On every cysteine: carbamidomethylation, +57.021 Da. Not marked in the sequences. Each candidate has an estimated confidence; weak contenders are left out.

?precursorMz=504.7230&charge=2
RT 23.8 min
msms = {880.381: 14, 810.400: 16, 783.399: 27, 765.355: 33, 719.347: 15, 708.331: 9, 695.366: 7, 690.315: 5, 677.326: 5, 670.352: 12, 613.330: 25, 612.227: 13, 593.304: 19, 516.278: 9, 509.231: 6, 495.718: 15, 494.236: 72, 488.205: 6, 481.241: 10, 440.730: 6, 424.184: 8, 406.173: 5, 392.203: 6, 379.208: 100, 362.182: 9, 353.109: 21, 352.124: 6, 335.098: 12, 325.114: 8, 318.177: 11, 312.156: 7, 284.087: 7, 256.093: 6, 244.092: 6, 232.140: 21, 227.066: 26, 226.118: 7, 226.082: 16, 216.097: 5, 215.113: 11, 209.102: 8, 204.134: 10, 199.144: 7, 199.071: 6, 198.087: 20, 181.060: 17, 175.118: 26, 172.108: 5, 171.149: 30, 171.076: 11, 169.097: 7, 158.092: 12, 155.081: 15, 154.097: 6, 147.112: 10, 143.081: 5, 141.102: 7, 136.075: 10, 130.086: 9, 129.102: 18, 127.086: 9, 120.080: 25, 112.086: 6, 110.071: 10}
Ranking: {"QDGS[Formyl]VDFGR": "90%"}
Modifications: formylation on S4; Molecular formula: C41H61N13O17; Share of listed intensity explained: 49%; Bonds covered: 8 of 8; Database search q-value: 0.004; Taxon: Mus musculus; Precursor neutral mass: 1007.431 Da; Order not fixed by the main ion series: none
Peak assignments:
| m/z | ion |
|---|---|
| 112.086 | immonium R-NH3 |
| 120.080 | immonium F |
| 158.092 | y_1-NH3 |
| 175.118 | y_1 |
| 215.113 | y_2-NH3 |
| 216.097 | a_2 |
| 226.082 | b_2-H2O |
| 227.066 | b_2-NH3 |
| 232.140 | y_2 |
| 244.092 | b_2 |
| 284.087 | b_3-NH3 |
| 362.182 | y_3-NH3 |
| 379.208 | y_3 |
| 494.236 | y_4 |
| 495.718 | precursor-H2O++ |
| 593.304 | y_5 |
| 612.227 | b_6-H2O |
| 690.315 | y_6-H2O |
| 708.331 | y_6 |
| 765.355 | y_7 |
| 880.381 | y_8 |

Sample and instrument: Source organism: Mus musculus. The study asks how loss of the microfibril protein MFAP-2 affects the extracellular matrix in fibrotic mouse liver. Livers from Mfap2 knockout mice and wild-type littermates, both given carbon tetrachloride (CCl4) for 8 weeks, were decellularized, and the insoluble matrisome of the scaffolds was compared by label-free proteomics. Liver decellularized with NaCl then SDS and acetone wash; reduced, alkylated, PNGase F deglycosylated, digested with Lys-C and trypsin, C18 desalted; nanoLC on C18 column, Orbitrap Eclipse with FAIMS, label-free DDA with HCD. Sample details: material: liver extracellular matrix scaffold; genotype: wild type (Mfap2+/+ littermate); treatment: carbon tetrachloride (CCl4) injection; time: 8 weeks of CCl4; extract: decellularized insoluble matrix, in-solution digest. The peptides come from proteins digested with trypsin. Fragmentation method: HCD.